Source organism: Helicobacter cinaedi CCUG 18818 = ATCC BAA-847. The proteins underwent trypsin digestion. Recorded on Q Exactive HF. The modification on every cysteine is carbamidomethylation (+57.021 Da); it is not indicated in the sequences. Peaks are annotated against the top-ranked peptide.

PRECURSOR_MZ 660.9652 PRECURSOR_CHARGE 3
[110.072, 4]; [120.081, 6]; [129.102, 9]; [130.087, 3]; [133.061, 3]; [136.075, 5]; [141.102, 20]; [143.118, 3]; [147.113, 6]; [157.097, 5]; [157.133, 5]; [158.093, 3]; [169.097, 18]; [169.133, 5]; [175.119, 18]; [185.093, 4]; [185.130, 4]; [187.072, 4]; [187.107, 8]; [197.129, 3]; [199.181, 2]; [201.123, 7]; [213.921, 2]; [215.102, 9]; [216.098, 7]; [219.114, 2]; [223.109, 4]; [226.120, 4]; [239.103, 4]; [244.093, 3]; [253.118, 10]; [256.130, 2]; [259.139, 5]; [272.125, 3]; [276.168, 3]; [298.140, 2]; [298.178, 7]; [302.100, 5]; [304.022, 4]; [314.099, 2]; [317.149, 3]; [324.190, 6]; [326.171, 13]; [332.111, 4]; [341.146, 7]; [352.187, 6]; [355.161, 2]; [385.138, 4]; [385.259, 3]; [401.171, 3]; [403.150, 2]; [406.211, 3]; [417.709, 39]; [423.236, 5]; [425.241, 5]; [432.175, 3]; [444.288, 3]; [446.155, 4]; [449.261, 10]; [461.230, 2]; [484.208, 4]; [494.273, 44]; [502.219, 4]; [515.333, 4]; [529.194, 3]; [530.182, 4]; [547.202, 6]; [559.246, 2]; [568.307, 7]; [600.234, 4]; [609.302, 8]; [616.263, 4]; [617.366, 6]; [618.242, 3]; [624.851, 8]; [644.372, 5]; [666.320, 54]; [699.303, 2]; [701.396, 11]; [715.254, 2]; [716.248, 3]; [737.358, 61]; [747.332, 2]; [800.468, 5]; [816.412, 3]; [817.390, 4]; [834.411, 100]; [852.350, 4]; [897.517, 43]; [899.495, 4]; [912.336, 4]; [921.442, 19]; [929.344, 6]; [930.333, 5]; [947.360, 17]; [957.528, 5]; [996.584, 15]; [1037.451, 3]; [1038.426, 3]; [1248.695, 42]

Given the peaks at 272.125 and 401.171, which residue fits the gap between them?
For a gap of 129.046, the match is glutamate (E), with residue mass 129.043.

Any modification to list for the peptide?
Modifications to report: none.

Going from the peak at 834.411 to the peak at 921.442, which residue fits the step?
Taking the difference yields 87.031, in agreement with serine (S), residue mass 87.032.

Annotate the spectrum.
175.12 y1
276.17 y2
423.24 y3
494.27 y4
609.30 y5
666.32 y6
737.36 y7
834.41 y8
417.71 y8^2
921.44 y9
461.23 y9^2
215.10 b2
272.13 b3
401.17 b4
502.22 b5
616.26 b6
947.36 b9
158.09 y1-NH3
259.14 y2-NH3
406.21 y3-NH3
817.39 y8-NH3
484.21 b5-H2O
929.34 b9-H2O
930.33 b9-NH3
187.11 a2
141.10 int. PA-CO
157.10 int. SP-CO
169.10 int. PA
185.09 int. SP
187.07 int. GE
201.12 int. LS
216.10 int. TN
219.11 int. AF
226.12 int. PAG
244.09 int. AGD
256.13 int. SPA
298.18 int. LSP
302.10 int. DGE
314.10 int. TDD-H2O
332.11 int. TDD
341.15 int. PAGD
432.18 int. TNTD
446.16 int. NTDD
120.08 imm F

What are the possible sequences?
VDGETNTDDLSPAGDAFTR
Match confidence: 99%
Lower-ranked matches: none in contention

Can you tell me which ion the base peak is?
That's y8 at m/z 834.411, in other words the last 8 residues (PAGDAFTR), charge 1+.

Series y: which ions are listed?
y1, y2, y3, y4, y5, y6, y7, y8 and y9.